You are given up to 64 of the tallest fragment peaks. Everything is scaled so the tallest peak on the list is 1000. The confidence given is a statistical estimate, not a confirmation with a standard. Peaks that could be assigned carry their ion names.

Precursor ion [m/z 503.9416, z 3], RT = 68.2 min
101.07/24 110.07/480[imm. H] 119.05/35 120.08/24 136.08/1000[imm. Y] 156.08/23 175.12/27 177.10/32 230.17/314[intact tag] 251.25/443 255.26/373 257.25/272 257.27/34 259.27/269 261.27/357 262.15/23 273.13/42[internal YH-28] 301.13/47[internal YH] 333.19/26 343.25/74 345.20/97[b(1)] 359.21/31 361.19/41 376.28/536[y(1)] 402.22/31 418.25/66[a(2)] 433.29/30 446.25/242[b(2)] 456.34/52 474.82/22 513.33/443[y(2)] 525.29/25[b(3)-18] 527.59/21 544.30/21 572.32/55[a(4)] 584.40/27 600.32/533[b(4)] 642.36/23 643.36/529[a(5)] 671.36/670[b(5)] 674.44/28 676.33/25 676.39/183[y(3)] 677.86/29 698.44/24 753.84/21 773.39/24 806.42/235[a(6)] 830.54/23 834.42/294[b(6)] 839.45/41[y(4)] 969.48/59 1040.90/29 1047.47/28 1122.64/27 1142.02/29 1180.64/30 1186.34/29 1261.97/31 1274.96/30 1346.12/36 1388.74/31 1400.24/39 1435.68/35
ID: (tmt)-DTPGAYYHK(tmt)
Estimated confidence: 0.99
Modifications: a TMT 6/10/11-plex tag on the N-terminus and a TMT 6/10/11-plex tag on K9
Molecular formula: C64[13C]8H106N14[15N]2O19
Cleavages seen: 7 of 8
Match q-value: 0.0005
Protein: Uncharacterized protein (MGAL_10B070356, A0A8B6F9E0)
Residues: 113-121
Organism: Mytilus galloprovincialis
Measured neutral mass: 1508.803 Da
Residues the ladder does not order: P3-G4
Another precursor seems to contribute: (tmt)-LIQNEHYAHDDIASR/4 at m/z 503.51, with 175.12: y(1); 262.15: y(2); 333.19: y(3); 456.34: b(2); 584.40: b(3); 676.33: y(6); 698.44: b(4)

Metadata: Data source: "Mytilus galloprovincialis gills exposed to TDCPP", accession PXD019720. The sample material stems from Mytilus galloprovincialis. Experimental condition: run type: fraction series; material: gills; mixed conditions: control, solvent control (acetone) and TDCPP 10 µg/L at 7 and 28 days; extract: high pH reversed-phase peptide fraction; fraction: fraction 4. The peptides come from proteins digested with trypsin. Acquisition was done on LTQ Orbitrap Elite.